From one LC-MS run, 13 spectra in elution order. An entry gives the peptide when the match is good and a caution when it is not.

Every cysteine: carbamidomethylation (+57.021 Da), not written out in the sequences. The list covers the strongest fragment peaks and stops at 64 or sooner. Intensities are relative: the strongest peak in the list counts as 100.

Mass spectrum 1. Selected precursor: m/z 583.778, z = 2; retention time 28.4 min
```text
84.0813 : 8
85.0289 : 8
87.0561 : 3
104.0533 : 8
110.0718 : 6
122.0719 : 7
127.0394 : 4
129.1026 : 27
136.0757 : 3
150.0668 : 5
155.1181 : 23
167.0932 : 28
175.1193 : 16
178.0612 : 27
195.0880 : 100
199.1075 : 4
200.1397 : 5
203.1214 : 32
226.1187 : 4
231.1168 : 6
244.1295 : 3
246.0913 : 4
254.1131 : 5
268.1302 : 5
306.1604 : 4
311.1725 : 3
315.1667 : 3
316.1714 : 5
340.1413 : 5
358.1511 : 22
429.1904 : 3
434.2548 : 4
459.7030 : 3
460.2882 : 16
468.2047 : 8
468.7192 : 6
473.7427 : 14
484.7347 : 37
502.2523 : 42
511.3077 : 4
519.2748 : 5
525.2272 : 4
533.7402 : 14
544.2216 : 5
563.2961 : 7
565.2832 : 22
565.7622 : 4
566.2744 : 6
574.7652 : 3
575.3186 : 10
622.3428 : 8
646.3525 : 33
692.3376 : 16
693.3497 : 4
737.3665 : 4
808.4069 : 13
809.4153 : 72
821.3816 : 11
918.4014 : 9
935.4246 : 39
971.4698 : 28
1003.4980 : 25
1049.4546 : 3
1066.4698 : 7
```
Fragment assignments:
- 175.1193: y1 +R
- 306.1604: y2 +M
- 434.2548: y3 +K
- 563.2961: y4 +E
- 692.3376: y5 +E
- 821.3816: y6 +E
- 935.4246: y7 +N
- 1066.4698: y8 +M
- 533.7402: y8 2+
- 231.1168: b2 +VM
- 918.4014: y7-NH3
- 459.7030: y7-NH3 2+
- 525.2272: y8-NH3 2+
- 203.1214: a2
- 574.7652: p-NH3 2+
- 84.0813: K-NH3 immonium
- 87.0561: N immonium
- 104.0533: M immonium
Candidates:
1. VMNEEEKMR picked at isotope +1 - 0.90
Monoisotopic mass: 1164.5267 Da
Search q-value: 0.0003
Order not shown by the fragments: none

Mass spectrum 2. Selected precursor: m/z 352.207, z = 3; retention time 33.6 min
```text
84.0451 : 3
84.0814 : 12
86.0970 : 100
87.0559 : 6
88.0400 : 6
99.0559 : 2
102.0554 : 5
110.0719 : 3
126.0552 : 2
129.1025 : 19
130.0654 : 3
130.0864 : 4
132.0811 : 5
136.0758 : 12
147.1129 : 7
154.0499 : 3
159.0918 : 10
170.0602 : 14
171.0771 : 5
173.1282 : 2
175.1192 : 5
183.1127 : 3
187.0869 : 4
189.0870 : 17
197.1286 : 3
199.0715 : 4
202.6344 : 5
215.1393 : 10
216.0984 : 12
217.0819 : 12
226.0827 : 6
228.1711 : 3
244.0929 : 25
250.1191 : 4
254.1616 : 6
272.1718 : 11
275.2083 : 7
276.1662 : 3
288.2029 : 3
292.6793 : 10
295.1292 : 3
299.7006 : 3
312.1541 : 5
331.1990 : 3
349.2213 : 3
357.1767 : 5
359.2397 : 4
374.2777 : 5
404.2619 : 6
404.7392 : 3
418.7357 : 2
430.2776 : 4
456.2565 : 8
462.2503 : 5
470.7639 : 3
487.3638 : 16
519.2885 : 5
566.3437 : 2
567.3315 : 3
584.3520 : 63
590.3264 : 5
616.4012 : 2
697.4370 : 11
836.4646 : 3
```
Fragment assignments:
- 147.1129: y1 +K
- 331.1990: y3 +PS
- 584.3520: y5 +PR
- 292.6793: y5 2+
- 697.4370: y6 +I
- 349.2213: y6 2+
- 276.1662: y7 3+ +E
- 470.7639: y8 2+ +N
- 357.1767: b3 +INE
- 129.1025: y1-H2O
- 130.0864: y1-NH3
- 566.3437: y5-H2O
- 404.7392: y7-H2O 2+
- 462.2503: y8-NH3 2+
- 216.0984: int. NE-CO
- 226.0827: int. NE-H2O
- 244.0929: int. NE
- 254.1616: int. PR
- 84.0451: E-H2O immonium
- 84.0814: K-NH3 immonium
- 86.0970: L/I immonium
- 87.0559: N immonium
- 102.0554: E immonium
Candidates:
1. INEIPRPSK picked at isotope +1 - 0.98
Monoisotopic mass: 1052.5978 Da
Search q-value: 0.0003
Order not shown by the fragments: P5-R6, P7-S8

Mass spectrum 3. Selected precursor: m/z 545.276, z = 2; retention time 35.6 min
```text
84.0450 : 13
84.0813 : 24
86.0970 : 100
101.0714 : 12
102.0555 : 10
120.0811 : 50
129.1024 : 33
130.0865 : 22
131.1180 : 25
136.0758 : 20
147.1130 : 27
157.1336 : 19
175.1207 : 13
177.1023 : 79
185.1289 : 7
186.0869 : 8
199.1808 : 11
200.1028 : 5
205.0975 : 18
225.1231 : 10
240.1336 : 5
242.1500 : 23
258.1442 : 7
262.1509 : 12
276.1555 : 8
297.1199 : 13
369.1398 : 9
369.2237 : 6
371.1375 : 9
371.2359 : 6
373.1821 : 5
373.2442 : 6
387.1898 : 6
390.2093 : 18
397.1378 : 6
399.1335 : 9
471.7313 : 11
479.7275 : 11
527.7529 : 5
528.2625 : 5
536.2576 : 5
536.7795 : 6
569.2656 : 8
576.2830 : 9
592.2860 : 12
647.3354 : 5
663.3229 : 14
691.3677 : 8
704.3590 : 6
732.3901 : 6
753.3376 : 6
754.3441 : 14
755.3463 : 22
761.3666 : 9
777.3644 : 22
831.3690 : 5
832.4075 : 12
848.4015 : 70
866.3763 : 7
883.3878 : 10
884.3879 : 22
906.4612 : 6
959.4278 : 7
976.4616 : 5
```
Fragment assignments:
- 175.1207: y1 +R
- 262.1509: y2 +S
- 390.2093: y3 +Q
- 592.2860: y4 +W[Oxidation]
- 663.3229: y5 +A
- 777.3644: y6 +N
- 848.4015: y7 +A
- 976.4616: y8 +Q
- 242.1500: b2 +LQ
- 373.1821: y3-NH3
- 831.3690: y7-NH3
- 959.4278: y8-NH3
- 479.7275: y8-H2O 2+
- 225.1231: b2-NH3
- 84.0450: Q-NH3 immonium
- 86.0970: L/I immonium
- 101.0714: Q immonium
Candidates:
1. LQANAW[Oxidation]QSR - 0.75

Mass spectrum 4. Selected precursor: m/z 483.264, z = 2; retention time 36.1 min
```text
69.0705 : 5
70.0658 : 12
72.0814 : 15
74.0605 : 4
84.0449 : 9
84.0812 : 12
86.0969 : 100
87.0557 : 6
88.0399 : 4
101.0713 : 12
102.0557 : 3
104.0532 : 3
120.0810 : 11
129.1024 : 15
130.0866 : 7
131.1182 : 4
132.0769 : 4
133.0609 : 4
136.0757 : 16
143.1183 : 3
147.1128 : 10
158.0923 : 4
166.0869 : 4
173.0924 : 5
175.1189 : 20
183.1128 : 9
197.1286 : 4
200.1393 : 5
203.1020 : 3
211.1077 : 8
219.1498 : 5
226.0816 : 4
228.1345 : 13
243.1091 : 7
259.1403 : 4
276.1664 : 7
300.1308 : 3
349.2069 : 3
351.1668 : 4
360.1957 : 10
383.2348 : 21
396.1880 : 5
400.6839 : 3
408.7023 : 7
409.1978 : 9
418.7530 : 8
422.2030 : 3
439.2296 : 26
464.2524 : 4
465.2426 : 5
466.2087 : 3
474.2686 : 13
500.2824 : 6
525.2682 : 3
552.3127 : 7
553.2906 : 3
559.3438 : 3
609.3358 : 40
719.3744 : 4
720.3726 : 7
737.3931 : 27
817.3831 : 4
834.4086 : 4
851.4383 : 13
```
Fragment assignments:
- 175.1189: y1 +R
- 276.1664: y2 +T
- 439.2296: y3 +Y
- 552.3127: y4 +I
- 609.3358: y5 +G
- 737.3931: y6 +Q
- 851.4383: y7 +N
- 228.1345: b2 +IN
- 158.0923: y1-NH3
- 259.1403: y2-NH3
- 422.2030: y3-NH3
- 720.3726: y6-NH3
- 360.1957: y6-H2O 2+
- 834.4086: y7-NH3
- 211.1077: b2-NH3
- 396.1880: b4-NH3
- 200.1393: a2
- 243.1091: int. NQ
- 300.1308: int. NQG
- 74.0605: T immonium
- 84.0449: Q-NH3 immonium
- 86.0969: L/I immonium
- 87.0557: N immonium
- 101.0713: Q immonium
- 136.0757: Y immonium
Candidates:
1. INQGIYTR picked at isotope +1 - 0.99
Monoisotopic mass: 963.5138 Da
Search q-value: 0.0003
Order not shown by the fragments: none

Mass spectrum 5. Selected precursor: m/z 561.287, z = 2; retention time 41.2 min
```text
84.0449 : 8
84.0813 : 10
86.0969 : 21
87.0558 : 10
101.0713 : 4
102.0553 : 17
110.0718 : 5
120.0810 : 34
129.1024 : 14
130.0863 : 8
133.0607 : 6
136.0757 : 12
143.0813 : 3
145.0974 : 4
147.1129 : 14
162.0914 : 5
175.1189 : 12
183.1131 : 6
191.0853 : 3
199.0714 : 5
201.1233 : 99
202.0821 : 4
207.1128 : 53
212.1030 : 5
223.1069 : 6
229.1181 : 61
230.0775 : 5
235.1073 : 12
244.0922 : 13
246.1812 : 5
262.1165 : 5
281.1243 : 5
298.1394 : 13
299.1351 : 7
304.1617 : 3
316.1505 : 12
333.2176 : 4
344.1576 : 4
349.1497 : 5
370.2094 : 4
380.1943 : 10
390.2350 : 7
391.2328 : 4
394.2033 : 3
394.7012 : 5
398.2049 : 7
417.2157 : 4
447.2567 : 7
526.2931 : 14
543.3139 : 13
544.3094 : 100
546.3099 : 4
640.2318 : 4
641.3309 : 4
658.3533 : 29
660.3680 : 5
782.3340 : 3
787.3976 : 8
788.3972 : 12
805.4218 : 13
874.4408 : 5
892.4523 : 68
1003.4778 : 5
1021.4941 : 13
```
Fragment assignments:
- 147.1129: y1 +K
- 246.1812: y2 +V
- 333.2176: y3 +S
- 390.2350: y4 +G
- 447.2567: y5 +G
- 544.3094: y6 +P
- 658.3533: y7 +N
- 805.4218: y8 +F
- 892.4523: y9 +S
- 1021.4941: y10 +E
- 229.1181: b2 +VE
- 316.1505: b3 +S
- 129.1024: y1-H2O
- 130.0863: y1-NH3
- 526.2931: y6-H2O
- 641.3309: y7-NH3
- 788.3972: y8-NH3
- 394.7012: y8-NH3 2+
- 874.4408: y9-H2O
- 1003.4778: y10-H2O
- 298.1394: b3-H2O
- 201.1233: a2
- 202.0821: int. GGS
- 207.1128: int. SF-CO
- 212.1030: int. NP
- 235.1073: int. SF
- 262.1165: int. FN
- 299.1351: int. PGGS
- 349.1497: int. SFN
- 398.2049: int. PGGSV
- 84.0449: E-H2O immonium
- 84.0813: K-NH3 immonium
- 87.0558: N immonium
- 102.0553: E immonium
- 120.0810: F immonium
Candidates:
1. VESFNPGGSVK picked at isotope +1 - 0.99
Monoisotopic mass: 1119.5560 Da
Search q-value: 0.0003
Order not shown by the fragments: none

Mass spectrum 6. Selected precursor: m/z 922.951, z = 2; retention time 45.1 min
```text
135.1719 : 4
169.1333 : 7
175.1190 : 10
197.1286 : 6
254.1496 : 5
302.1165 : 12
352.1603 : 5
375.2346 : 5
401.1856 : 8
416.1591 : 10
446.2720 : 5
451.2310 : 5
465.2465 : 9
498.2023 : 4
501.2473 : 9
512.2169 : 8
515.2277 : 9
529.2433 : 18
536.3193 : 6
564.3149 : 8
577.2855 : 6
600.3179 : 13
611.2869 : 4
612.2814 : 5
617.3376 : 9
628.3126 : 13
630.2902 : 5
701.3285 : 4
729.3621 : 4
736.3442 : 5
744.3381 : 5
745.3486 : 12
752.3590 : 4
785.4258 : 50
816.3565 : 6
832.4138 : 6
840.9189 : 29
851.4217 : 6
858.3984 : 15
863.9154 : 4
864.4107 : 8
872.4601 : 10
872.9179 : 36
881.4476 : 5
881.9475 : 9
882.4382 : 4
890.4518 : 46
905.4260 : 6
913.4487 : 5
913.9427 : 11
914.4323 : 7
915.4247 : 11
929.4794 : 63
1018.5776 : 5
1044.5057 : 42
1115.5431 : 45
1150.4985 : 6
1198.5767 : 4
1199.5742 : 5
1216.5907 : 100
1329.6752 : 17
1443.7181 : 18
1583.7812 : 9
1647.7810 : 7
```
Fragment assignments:
- 175.1190: y1 +R
- 375.2346: y3 +TV
- 446.2720: y4 +A
- 617.3376: y6 +GN
- 785.4258: y8 +PA
- 872.4601: y9 +S
- 929.4794: y10 +G
- 465.2465: y10 2+
- 1044.5057: y11 +D
- 1115.5431: y12 +A
- 1216.5907: y13 +T
- 1329.6752: y14 +I
- 1443.7181: y15 +N
- 1647.7810: y17 +GM[Oxidation]
- 872.9179: y18 2+ +P
- 197.1286: b2 +VP
- 254.1496: b3 +G
- 401.1856: b4 +M[Oxidation]
- 515.2277: b5 +N
- 628.3126: b6 +I
- 729.3621: b7 +T
- 915.4247: b9 +AD
- 1198.5767: y13-H2O
- 1199.5742: y13-NH3
- 1583.7812: y17-CH4SO
- 840.9189: y18-CH4SO 2+
- 863.9154: y18-H2O 2+
- 864.4107: y18-NH3 2+
- 451.2310: b5-CH4SO
- 498.2023: b5-NH3
- 564.3149: b6-CH4SO
- 611.2869: b6-NH3
- 851.4217: b9-CH4SO
- 169.1333: a2
- 600.3179: a6
- 890.4518: p-CH4SO 2+
- 913.4487: p-H2O 2+
- 913.9427: p-NH3 2+
- 302.1165: int. PGM[Oxidation]
- 416.1591: int. PGM[Oxidation]N
- 529.2433: int. PGM[Oxidation]NI
- 630.2902: int. PGM[Oxidation]NIT
Candidates:
1. VPGM[Oxidation]NITADGSPAGNATVR picked at isotope +1 - 0.99
Monoisotopic mass: 1842.8894 Da
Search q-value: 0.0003
Order not shown by the fragments: P12-A13, G14-N15, T17-V18

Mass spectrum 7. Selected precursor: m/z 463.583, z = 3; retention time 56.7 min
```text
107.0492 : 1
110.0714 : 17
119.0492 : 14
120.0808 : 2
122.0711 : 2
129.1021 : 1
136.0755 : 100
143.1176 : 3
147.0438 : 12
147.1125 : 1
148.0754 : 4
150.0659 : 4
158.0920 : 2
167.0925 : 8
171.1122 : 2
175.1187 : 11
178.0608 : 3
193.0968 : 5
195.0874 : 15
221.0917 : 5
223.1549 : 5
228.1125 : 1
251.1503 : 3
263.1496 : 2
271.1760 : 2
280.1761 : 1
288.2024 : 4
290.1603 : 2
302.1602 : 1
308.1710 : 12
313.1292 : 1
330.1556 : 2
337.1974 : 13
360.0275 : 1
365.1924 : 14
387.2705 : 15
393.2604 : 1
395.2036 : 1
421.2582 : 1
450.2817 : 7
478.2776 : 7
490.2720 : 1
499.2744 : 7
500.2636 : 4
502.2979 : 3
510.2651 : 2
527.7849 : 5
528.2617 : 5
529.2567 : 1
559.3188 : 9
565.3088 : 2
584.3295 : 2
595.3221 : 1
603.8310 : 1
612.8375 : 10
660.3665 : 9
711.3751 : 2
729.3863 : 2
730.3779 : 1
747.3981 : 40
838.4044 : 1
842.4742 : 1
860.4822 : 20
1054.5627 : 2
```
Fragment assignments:
- 175.1187: y1 +R
- 288.2024: y2 +L
- 387.2705: y3 +V
- 502.2979: y4 +D
- 559.3188: y5 +G
- 660.3665: y6 +T
- 747.3981: y7 +S
- 860.4822: y8 +I
- 499.2744: y9 2+ +H
- 1054.5627: y10 +G
- 527.7849: y10 2+
- 584.3295: y11 2+ +L
- 612.8375: y12 2+ +G
- 221.0917: b2 +YG
- 158.0920: y1-NH3
- 271.1760: y2-NH3
- 729.3863: y7-H2O
- 730.3779: y7-NH3
- 842.4742: y8-H2O
- 490.2720: y9-H2O 2+
- 603.8310: y12-H2O 2+
- 193.0968: a2
- 143.1176: int. GL-CO
- 167.0925: int. GH-CO
- 171.1122: int. GL
- 195.0874: int. GH
- 223.1549: int. HI-CO
- 251.1503: int. HI
- 308.1710: int. LGH
- 365.1924: int. GLGH
- 395.2036: int. GHIS
- 421.2582: int. LGHI
- 110.0714: H immonium
- 136.0755: Y immonium
Candidates:
1. YGLGHISTGDVLR picked at isotope +1 - 0.99
Monoisotopic mass: 1386.7256 Da
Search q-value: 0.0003
Order not shown by the fragments: none

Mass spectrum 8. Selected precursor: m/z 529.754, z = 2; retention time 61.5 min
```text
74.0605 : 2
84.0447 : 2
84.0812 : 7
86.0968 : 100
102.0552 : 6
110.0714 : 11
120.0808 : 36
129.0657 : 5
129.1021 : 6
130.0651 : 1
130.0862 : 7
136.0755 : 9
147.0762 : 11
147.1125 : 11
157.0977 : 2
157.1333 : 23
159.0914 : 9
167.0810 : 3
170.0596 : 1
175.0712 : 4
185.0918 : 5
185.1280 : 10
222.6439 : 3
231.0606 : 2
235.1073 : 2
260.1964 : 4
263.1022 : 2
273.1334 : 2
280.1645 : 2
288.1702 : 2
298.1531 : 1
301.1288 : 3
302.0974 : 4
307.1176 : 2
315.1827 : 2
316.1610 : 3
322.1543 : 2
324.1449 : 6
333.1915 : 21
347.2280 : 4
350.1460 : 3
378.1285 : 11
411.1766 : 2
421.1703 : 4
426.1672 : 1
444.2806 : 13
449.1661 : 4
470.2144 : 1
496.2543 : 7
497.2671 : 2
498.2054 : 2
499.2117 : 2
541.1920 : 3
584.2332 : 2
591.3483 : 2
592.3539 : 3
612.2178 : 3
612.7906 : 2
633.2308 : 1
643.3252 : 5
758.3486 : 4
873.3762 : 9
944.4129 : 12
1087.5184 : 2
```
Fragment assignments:
- 147.1125: y1 +K
- 333.1915: y2 +W
- 496.2543: y3 +Y
- 643.3252: y4 +F
- 758.3486: y5 +D
- 873.3762: y6 +D
- 944.4129: y7 +A
- 185.1280: b2 +IA
- 129.1021: y1-H2O
- 130.0862: y1-NH3
- 315.1827: y2-H2O
- 316.1610: y2-NH3
- 157.1333: a2
- 231.0606: int. DD
- 235.1073: int. DF-CO
- 263.1022: int. DF
- 302.0974: int. ADD
- 378.1285: int. DDF
- 426.1672: int. DFY
- 449.1661: int. ADDF
- 541.1920: int. DDFY
- 84.0812: K-NH3 immonium
- 86.0968: L/I immonium
- 120.0808: F immonium
- 136.0755: Y immonium
- 159.0914: W immonium
Candidates:
1. IADDFYWK picked at isotope +1 - 0.99
Monoisotopic mass: 1056.4916 Da
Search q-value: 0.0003
Order not shown by the fragments: none

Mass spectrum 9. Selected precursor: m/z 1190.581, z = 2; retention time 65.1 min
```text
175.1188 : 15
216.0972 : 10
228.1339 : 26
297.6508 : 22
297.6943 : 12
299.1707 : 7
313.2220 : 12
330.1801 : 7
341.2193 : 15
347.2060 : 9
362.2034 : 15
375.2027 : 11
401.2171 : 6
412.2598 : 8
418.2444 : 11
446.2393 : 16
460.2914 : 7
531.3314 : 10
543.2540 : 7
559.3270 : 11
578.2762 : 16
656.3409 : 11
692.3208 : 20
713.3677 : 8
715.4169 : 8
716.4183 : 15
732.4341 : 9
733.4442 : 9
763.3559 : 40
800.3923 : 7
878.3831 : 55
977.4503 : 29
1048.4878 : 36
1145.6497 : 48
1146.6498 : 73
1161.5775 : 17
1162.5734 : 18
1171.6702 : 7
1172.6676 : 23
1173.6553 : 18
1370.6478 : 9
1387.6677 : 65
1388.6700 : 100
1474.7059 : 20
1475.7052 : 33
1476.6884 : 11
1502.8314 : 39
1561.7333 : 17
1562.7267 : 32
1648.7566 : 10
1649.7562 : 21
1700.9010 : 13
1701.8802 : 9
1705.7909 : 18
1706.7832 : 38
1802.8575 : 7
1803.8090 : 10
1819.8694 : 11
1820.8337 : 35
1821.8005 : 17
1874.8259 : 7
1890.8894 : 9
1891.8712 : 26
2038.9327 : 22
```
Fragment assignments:
- 362.2034: y3 +SQK
- 578.2762: y5 +SE
- 692.3208: y6 +N
- 763.3559: y7 +A
- 878.3831: y8 +D
- 977.4503: y9 +V
- 1048.4878: y10 +A
- 1161.5775: y11 +L
- 1387.6677: y13 +PE
- 1474.7059: y14 +S
- 1561.7333: y15 +S
- 1648.7566: y16 +S
- 1705.7909: y17 +G
- 1820.8337: y18 +N[Deamidated]
- 1891.8712: y19 +A
- 2038.9327: y20 +F
- 228.1339: b3 +GGL
- 341.2193: b4 +I
- 559.3270: b6 +FA
- 1370.6478: y13-NH3
- 1803.8090: y18-NH3
- 1874.8259: y19-NH3
- 656.3409: b7-H2O
- 713.3677: b8-H2O
- 800.3923: b9-H2O
- 313.2220: a4
- 531.3314: a6
- 216.0972: int. SQ
- 1162.5734: y11 iso1
- 1388.6700: y13 iso1
- 1475.7052: y14 iso1
- 1562.7267: y15 iso1
- 1649.7562: y16 iso1
- 1706.7832: y17 iso1
Candidates:
1. GGLIFAN[Deamidated]GSSSPELAVDANSESQK picked at isotope +1 - 0.85
Monoisotopic mass: 2378.1238 Da
Order not shown by the fragments: G1-L3, P12-E13, S20-E21, S22-K24

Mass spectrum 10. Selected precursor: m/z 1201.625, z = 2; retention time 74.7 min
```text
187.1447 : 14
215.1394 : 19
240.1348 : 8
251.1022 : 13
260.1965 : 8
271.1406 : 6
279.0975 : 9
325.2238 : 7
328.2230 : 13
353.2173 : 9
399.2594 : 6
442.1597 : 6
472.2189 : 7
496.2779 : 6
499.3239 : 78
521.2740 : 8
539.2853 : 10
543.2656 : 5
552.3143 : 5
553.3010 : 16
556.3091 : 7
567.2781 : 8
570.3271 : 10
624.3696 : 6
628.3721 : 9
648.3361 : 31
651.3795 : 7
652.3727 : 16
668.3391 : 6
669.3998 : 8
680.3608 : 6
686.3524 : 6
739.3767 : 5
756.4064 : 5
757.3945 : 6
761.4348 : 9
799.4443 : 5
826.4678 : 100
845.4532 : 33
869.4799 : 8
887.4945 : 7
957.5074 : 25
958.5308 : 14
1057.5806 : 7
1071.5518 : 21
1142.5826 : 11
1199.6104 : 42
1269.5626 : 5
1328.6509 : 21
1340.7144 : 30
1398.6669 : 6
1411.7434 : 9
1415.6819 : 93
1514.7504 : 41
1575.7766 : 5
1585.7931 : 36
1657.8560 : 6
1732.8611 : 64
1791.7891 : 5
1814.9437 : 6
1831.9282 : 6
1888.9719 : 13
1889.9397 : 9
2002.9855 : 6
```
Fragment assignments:
- 260.1965: y2 +IK
- 499.3239: y5 +PAA
- 628.3721: y6 +E
- 826.4678: y8 +PT
- 957.5074: y9 +M
- 1071.5518: y10 +N
- 1142.5826: y11 +A
- 1199.6104: y12 +G
- 1328.6509: y13 +E
- 1415.6819: y14 +S
- 1514.7504: y15 +V
- 1585.7931: y16 +A
- 1732.8611: y17 +F
- 1831.9282: y18 +V
- 2002.9855: y20 +NG
- 215.1394: b2 +TL
- 328.2230: b3 +I
- 399.2594: b4 +A
- 570.3271: b6 +NG
- 669.3998: b7 +V
- 887.4945: b9 +FA
- 1575.7766: b16
- 1398.6669: y14-NH3
- 496.2779: b5-NH3
- 552.3143: b6-H2O
- 553.3010: b6-NH3
- 651.3795: b7-H2O
- 652.3727: b7-NH3
- 799.4443: b8-NH3
- 869.4799: b9-H2O
- 187.1447: a2
- 240.1348: int. PAA
- 271.1406: int. NGV
- 353.2173: int. PAAI
- 567.2781: int. PTEPAA
Candidates:
1. TLIANGVFAVSEGANMPTEPAAIK picked at isotope +1 - 0.99
Monoisotopic mass: 2400.2359 Da
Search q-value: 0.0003
Order not shown by the fragments: T1-L2, N5-G6, P17-T18, P20-A22, I23-K24

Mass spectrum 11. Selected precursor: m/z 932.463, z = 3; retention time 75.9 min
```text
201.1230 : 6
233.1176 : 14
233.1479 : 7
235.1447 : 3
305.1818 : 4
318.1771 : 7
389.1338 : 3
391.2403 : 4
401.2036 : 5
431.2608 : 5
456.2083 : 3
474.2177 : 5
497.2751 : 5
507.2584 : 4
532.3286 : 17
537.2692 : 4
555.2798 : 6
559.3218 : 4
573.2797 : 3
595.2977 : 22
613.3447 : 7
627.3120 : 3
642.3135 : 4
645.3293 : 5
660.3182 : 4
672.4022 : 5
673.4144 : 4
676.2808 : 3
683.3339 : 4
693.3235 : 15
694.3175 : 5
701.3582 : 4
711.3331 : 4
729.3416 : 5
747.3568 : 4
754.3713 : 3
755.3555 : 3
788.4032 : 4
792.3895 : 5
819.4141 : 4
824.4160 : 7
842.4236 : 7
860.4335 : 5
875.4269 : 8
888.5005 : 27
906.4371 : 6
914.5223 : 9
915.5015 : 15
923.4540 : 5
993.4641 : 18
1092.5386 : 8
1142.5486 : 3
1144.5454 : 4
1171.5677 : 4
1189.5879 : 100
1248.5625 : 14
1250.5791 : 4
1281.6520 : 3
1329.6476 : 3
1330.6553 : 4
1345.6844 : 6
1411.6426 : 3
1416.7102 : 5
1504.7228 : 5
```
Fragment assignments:
- 305.1818: y3 +TGK
- 507.2584: y5 +AM
- 693.3235: y7 +GE
- 792.3895: y8 +V
- 906.4371: y9 +N
- 993.4641: y10 +S
- 1092.5386: y11 +V
- 474.2177: b5
- 573.2797: b6 +V
- 660.3182: b7 +S
- 747.3568: b8 +S
- 860.4335: b9 +I
- 1248.5625: b13
- 1330.6553: y28-H2O 2+
- 456.2083: b5-H2O
- 555.2798: b6-H2O
- 642.3135: b7-H2O
- 729.3416: b8-H2O
- 842.4236: b9-H2O
- 201.1230: a2
Candidates:
1. DLTGSVSSISADDIAGVP[Oxidation]VSNVGEAMTGK picked at isotope +2 - 0.90
Monoisotopic mass: 2792.3386 Da
Order not shown by the fragments: D1-S5, S10-D13, I14-P18, G23-E24, A25-M26, T27-K29

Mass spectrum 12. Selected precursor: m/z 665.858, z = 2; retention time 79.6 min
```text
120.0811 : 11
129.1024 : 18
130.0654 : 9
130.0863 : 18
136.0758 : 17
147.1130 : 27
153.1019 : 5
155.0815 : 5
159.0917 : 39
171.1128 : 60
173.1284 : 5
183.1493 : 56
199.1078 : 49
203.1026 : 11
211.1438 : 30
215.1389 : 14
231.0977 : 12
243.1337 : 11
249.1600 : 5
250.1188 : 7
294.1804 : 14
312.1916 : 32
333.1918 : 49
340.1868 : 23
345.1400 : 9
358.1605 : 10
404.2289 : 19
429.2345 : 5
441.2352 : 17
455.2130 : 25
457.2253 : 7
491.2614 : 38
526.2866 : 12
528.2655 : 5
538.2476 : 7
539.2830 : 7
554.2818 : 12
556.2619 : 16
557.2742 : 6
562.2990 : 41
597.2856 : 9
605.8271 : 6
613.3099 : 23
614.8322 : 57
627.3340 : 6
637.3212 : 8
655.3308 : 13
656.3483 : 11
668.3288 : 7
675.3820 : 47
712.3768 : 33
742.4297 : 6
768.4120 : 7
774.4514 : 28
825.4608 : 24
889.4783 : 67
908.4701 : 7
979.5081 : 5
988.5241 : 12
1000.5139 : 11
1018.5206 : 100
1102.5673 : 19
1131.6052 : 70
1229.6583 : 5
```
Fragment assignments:
- 147.1130: y1 +K
- 333.1918: y2 +W
- 404.2289: y3 +A
- 491.2614: y4 +S
- 562.2990: y5 +A
- 675.3820: y6 +L
- 774.4514: y7 +V
- 889.4783: y8 +D
- 1018.5206: y9 +E
- 1131.6052: y10 +L
- 614.8322: y11 2+ +P
- 199.1078: b2 +TP
- 312.1916: b3 +L
- 441.2352: b4 +E
- 556.2619: b5 +D
- 655.3308: b6 +V
- 768.4120: b7 +L
- 129.1024: y1-H2O
- 130.0863: y1-NH3
- 1000.5139: y9-H2O
- 605.8271: y11-H2O 2+
- 294.1804: b3-H2O
- 538.2476: b5-H2O
- 637.3212: b6-H2O
- 908.4701: b9-H2O
- 979.5081: b10-H2O
- 171.1128: a2
- 528.2655: a5
- 627.3340: a6
- 656.3483: p-H2O 2+
- 183.1493: int. PL-CO
- 211.1438: int. PL
- 215.1389: int. LE-CO
- 243.1337: int. LE
- 340.1868: int. PLE
- 358.1605: int. LED
- 455.2130: int. PLED
- 554.2818: int. PLEDV
- 159.0917: W immonium
Candidates:
1. TPLEDVLASAWK picked at isotope +1 - 0.99
Monoisotopic mass: 1328.6976 Da
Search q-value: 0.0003
Order not shown by the fragments: none

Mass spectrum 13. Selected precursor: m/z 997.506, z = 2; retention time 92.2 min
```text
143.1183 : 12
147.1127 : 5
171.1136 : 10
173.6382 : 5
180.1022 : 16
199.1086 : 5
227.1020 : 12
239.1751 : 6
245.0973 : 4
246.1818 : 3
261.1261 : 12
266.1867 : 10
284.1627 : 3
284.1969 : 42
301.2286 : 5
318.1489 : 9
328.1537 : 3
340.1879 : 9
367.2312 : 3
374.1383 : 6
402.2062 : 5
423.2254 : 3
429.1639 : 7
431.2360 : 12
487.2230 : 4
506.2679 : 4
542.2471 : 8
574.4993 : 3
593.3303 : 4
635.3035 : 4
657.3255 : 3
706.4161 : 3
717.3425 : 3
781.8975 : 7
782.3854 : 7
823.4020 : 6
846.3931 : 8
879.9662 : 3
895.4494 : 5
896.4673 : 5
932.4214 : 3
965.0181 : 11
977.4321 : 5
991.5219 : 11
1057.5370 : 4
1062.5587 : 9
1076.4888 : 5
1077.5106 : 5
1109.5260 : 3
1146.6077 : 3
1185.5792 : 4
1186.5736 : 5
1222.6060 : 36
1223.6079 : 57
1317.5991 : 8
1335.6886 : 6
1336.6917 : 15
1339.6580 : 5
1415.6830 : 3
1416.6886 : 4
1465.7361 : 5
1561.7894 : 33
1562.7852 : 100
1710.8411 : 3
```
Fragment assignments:
- 147.1127: y1 +K
- 246.1818: y2 +V
- 506.2679: y4 +EM
- 635.3035: y5 +E
- 782.3854: y6 +F
- 895.4494: y7 +L
- 1222.6060: y10 +PTE
- 1335.6886: y11 +L
- 1561.7894: y13 +PE
- 171.1136: b2 +GI
- 284.1969: b3 +L
- 431.2360: b4 +M[Oxidation]
- 657.3255: b6 +PE
- 846.3931: y14-NH3 2+
- 266.1867: b3-H2O
- 593.3303: b6-CH4SO
- 706.4161: b7-CH4SO
- 143.1183: a2
- 328.1537: int. PTE
- 340.1879: int. PEL
- 374.1383: int. M[Oxidation]PE
- 487.2230: int. LM[Oxidation]PE
- 717.3425: int. PTELFE
- 1223.6079: y10 iso1
- 1336.6917: y11 iso1
- 1562.7852: y13 iso1
Candidates:
1. GILM[Oxidation]PELPTELFEEMVK picked at isotope +2 - 0.99
Monoisotopic mass: 1990.9995 Da
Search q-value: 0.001
Order not shown by the fragments: G1-I2, P5-E6, P8-E10, E14-M15

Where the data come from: The sample was prepared from Segatella baroniae B14. Recorded for this sample: strain: B14; material: cells; medium: M2-B. The protein sample was treated with trypsin for digestion. Fragmentation by HCD; spectra measured on Q Exactive HF.